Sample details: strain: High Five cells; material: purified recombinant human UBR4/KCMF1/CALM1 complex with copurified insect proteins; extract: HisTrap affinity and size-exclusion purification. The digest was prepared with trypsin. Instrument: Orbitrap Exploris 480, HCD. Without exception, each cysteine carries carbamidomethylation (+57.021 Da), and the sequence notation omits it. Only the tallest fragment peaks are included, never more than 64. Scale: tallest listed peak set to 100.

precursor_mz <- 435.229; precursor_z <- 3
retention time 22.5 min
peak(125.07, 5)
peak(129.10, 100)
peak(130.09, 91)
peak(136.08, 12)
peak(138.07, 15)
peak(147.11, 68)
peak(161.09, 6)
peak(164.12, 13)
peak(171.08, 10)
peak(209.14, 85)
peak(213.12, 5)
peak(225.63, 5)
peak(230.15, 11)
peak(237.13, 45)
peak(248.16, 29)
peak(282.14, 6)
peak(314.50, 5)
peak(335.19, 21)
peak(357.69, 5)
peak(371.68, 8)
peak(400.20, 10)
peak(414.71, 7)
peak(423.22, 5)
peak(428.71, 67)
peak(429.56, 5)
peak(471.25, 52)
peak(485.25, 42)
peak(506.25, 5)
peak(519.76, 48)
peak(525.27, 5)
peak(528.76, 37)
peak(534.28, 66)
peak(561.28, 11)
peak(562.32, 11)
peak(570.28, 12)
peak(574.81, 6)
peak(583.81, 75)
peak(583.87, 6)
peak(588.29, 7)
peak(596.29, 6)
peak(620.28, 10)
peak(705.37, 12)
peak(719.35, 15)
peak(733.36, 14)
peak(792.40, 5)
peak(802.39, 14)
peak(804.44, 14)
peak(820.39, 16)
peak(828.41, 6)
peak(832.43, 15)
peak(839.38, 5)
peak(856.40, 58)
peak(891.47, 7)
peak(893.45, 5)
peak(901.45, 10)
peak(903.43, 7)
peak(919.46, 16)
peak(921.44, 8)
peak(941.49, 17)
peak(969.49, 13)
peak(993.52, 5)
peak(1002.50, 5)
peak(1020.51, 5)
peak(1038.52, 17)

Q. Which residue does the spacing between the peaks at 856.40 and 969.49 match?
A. For a gap of 113.09, the match is leucine or isoleucine (L/I), with residue mass 113.08.

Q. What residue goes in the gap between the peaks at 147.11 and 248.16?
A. The match is threonine (T): gap 101.05, residue mass 101.05.

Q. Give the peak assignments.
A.
147.11 y1
248.16 y2
335.19 y3
562.32 y6
534.28 y10++
583.81 y11++
237.13 b2
225.63 b4++
371.68 b6++
400.20 b7++
856.40 b8
428.71 b8++
969.49 b9
485.25 b9++
528.76 b10++
129.10 y1-H2O
130.09 y1-NH3
230.15 y2-H2O
525.27 y10-H2O++
574.81 y11-H2O++
596.29 b5-NH3
839.38 b8-NH3
1038.52 b10-H2O
519.76 b10-H2O++
570.28 b11-H2O++
209.14 a2
828.41 a8
941.49 a9
136.08 imm Y

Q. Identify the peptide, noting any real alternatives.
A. HVGRYEGGISTK
Certainty: confident
Other possibilities: none in contention